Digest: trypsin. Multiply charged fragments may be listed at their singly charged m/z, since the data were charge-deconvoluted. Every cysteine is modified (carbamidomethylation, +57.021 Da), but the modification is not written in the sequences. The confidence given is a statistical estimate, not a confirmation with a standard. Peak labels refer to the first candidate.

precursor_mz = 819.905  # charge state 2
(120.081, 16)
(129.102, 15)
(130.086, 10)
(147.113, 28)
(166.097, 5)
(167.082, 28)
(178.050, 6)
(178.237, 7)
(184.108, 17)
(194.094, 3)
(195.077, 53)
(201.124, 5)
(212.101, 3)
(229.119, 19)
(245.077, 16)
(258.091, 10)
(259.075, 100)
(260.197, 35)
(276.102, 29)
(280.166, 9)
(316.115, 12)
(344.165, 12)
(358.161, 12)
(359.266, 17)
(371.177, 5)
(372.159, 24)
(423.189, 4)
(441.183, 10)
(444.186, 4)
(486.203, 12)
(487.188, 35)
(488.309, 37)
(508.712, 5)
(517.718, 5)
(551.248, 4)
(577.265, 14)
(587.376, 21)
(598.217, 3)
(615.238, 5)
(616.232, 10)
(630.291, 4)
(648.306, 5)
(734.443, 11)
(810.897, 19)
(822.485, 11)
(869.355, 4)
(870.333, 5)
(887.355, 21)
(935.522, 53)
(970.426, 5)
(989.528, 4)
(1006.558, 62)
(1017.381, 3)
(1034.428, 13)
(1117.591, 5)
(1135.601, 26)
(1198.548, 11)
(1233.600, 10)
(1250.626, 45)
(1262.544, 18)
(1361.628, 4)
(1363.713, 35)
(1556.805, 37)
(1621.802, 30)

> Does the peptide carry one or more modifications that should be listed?
Yes, specifically oxidation on M2.

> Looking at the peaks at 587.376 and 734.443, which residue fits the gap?
That is a gap of 147.067, so it matches phenylalanine (F) (residue mass 147.068).

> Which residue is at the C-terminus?
Lysine, i.e. K.

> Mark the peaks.
y1 147.11, y2 260.20, y3 359.27, y4 488.31, y5 587.38, y6 734.44, y8 935.52, y9 1006.56, y10 1135.60, y11 1250.63, y12 1363.71, b2 276.10, y1-H2O 129.10, y1-NH3 130.09, y9-NH3 989.53, y10-H2O 1117.59, y11-NH3 1233.60, b2-CH4SO 212.10, b2-H2O 258.09, b2-NH3 259.08, b3-H2O 371.18, b3-NH3 372.16, b4-H2O 486.20, b4-NH3 487.19, b5-NH3 616.23, b8-H2O 887.36, b9-H2O 1034.43, b11-H2O 1262.54, precursor-H2O^2 810.90, internal-LD-CO 201.12, internal-LD 229.12, internal-DE 245.08, internal-DEA 316.12, internal-LDE 358.16, immonium F 120.08

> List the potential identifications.
QM[+15.9949]LDEANSFVEVIK
Estimated probability: 99%